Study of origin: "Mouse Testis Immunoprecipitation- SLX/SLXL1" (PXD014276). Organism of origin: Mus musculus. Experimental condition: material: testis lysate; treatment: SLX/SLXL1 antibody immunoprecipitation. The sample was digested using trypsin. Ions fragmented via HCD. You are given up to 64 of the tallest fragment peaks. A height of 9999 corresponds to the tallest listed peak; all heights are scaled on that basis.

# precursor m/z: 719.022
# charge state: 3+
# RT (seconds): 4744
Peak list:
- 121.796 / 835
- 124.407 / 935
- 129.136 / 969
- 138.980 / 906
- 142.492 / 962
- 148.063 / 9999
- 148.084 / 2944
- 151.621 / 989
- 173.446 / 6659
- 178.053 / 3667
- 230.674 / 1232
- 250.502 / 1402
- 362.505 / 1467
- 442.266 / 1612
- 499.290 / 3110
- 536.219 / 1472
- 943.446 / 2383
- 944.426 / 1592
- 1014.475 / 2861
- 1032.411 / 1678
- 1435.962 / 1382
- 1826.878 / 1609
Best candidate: SLQSQPGTQTLAEAEDGPPTK
Est. probability: 90%
Modifications: none
Calculated mass: 2154.0441 Da
Protein match: Target of EGR1 protein 1 (Toe1, Q9D2E2)
Position in protein: 349-369
Protein's organism: Mus musculus
Precursor neutral mass: 2154.044 Da
Order not fixed by the main ion series: S1-Q3, S4-L11, E13-D16, P18-K21
Interpreted peaks:
y4+: 442.266
y5+: 499.290
y9+: 943.446
y10+: 1014.475
y18+: 1826.878